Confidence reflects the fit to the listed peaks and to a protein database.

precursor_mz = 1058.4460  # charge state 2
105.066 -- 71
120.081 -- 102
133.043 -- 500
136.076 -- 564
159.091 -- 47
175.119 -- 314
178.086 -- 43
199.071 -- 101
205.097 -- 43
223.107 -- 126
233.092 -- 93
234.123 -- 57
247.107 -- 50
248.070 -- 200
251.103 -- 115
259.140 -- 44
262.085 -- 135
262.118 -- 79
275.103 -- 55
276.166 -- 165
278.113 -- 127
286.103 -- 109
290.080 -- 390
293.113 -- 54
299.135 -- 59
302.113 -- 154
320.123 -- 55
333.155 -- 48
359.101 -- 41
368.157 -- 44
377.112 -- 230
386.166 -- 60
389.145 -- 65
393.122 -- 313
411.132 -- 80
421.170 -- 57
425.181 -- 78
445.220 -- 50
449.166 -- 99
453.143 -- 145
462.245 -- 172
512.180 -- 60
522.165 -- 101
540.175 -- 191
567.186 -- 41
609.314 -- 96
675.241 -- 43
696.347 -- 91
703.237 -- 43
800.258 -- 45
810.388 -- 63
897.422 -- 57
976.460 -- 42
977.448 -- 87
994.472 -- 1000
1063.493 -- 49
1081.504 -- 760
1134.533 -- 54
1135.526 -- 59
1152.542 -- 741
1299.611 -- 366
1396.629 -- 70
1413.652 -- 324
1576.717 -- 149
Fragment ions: {"y1": 175.119, "y2": 276.166, "y3": 462.245, "y4": 609.314, "y5": 696.347, "y6": 810.388, "y7": 897.422, "y8": 994.472, "y9": 1081.504, "y10": 1152.542, "y11": 1299.611, "y12": 1413.652, "y13": 1576.717, "b2": 251.103, "b3": 411.132, "b4": 540.175, "b5": 703.237, "y2-NH3": 259.140, "y3-NH3": 445.220, "y8-H2O": 976.460, "y8-NH3": 977.448, "y9-H2O": 1063.493, "y10-H2O": 1134.533, "y12-NH3": 1396.629, "b2-H2O": 233.092, "b3-H2O": 393.122, "b4-H2O": 522.165, "b6-NH3": 800.258, "a2": 223.107, "a4": 512.180, "a5": 675.241, "int(NF-CO)": 234.123, "int(SC[+57.0215])": 248.070, "int(C[+57.0215]E-CO)": 262.085, "int(NF)": 262.118, "int(EY-H2O)": 275.103, "int(YN)": 278.113, "int(C[+57.0215]E)": 290.080, "int(EY)": 293.113, "int(PSN)": 299.135, "int(NFA)": 333.155, "int(SC[+57.0215]E-H2O)": 359.101, "int(SC[+57.0215]E)": 377.112, "int(SPSN)": 386.166, "int(YNF)": 425.181, "int(C[+57.0215]EY)": 453.143, "int(C[+57.0215]EYN)": 567.186, "Imm-F": 120.081, "Imm-C(cam)": 133.043, "Imm-Y": 136.076, "Imm-W": 159.091}
Leading candidate: YSC[+57.0215]EYNFASPSNSFWTR
Match confidence: very high
Chemical formula: C95H126N24O30S
Monoisotopic mass: 2114.8792 Da
Mass error: -0.8 ppm
Intensity explained: 90%
Bond coverage: 15 of 16
Cleavage: one end was not made by the enzyme
Stretches of unproven order: Y1-S2

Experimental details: The specimen is from Mus musculus. Citrated plasma diluted, heparin affinity chromatography, 2 M NaCl eluate adsorbed on StrataClean beads, on-bead trypsin digestion, yeast enolase spike; nanoLC C18 2 h gradient, Q Exactive top10 data-dependent acquisition, Top3 label-free quantification. Sample details: strain: CD1; material: plasma; extract: heparin-bound fraction; health: normal pancreas. Protein digestion was performed with trypsin. Analysis was carried out on Q Exactive.